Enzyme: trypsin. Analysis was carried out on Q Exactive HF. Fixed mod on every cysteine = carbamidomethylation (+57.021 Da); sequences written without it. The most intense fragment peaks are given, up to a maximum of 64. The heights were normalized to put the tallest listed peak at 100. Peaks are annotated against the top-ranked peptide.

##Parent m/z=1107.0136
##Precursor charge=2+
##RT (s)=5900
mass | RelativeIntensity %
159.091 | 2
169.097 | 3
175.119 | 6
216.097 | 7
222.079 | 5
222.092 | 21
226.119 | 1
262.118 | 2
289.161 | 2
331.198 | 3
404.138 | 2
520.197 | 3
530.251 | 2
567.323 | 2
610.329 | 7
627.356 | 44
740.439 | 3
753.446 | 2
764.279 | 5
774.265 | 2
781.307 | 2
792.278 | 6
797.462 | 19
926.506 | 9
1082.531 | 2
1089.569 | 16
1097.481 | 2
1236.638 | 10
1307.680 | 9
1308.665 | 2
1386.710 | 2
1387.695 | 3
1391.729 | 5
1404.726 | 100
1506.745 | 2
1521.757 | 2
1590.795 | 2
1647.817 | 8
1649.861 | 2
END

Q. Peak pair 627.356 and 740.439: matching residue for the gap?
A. The observed gap, 113.083, agrees with the residue mass of leucine or isoleucine (L/I), 113.084.

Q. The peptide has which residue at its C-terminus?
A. Residue: arginine (R).

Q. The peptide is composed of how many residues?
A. Number of residues: 20.

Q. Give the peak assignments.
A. y1 +R = 175.119, y2 +N = 289.161, y6 = 627.356, y7 +L = 740.439, y8 +G = 797.462, y9 +E = 926.506, y10 +Y = 1089.569, y11 +F = 1236.638, y12 +A = 1307.680, y13 +P = 1404.726, y14 +W = 1590.795, y15 +G = 1647.817, b2 +FN = 262.118, y6-NH3 = 610.329, y13-H2O = 1386.710, y13-NH3 = 1387.695, b7-NH3 = 792.278, int(PA) = 169.097, int(PGA) = 226.119, int(CGW) = 404.138, imm(W) = 159.091

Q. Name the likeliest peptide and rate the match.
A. FNSGCGWPAFYEGLPGAINR
Confidence: 0.99
Next best: none close

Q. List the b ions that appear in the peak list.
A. b2.

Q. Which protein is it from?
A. Peptide-methionine (R)-S-oxide reductase (KK1_029860, A0A151S101), residues 132 to 151.